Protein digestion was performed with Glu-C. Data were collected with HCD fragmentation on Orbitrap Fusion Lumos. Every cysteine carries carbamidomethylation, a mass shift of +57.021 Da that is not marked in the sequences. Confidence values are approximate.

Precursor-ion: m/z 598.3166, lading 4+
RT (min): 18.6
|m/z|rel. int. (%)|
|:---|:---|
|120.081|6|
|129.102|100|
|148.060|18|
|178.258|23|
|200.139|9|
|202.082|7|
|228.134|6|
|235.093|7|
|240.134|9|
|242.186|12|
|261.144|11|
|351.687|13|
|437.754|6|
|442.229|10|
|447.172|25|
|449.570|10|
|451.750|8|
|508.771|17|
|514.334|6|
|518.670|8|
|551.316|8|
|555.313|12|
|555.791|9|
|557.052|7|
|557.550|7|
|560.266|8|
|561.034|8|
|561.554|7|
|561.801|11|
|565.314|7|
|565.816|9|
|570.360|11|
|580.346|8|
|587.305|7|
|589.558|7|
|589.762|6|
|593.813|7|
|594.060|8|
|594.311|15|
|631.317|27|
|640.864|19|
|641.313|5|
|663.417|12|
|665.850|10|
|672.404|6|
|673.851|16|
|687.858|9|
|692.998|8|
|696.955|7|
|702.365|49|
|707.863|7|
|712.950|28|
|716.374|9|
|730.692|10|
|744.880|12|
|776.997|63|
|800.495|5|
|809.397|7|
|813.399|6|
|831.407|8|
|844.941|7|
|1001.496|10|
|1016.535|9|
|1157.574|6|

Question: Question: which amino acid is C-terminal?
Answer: The residue is glutamate (E).

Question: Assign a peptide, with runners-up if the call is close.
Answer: TGKKIGSTENISNTKEPSEKLE, high, 99%

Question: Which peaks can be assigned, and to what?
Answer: 148.060 (y1), 261.144 (y2), 702.365 (y6), 351.687 (y6^2), 831.407 (y7), 631.317 (y11^2), 687.858 (y12^2), 744.880 (y13^2), 809.397 (y14^2), 672.404 (b7), 451.750 (b9^2), 1016.535 (b10), 508.771 (b10^2), 565.314 (b11^2), 665.850 (b13^2), 716.374 (b14^2), 844.941 (b16^2), 587.305 (y5-H2O), 813.399 (y7-H2O), 1157.574 (y10-NH3), 707.863 (b14-NH3^2), 593.813 (precursor-H2O^4), 594.060 (precursor-NH3^4), 442.229 (internal-KEPS), 555.313 (internal-PSEKL), 565.816 (b11^2 iso1), 594.311 (precursor-NH3^4 iso1)

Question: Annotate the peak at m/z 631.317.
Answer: m/z 631.317 is labelled y11^2, which refers to the last 11 residues (SNTKEPSEKLE), charge 2+.

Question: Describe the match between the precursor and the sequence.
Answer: Error in ppm: +1.5 (calculated m/z 598.3157).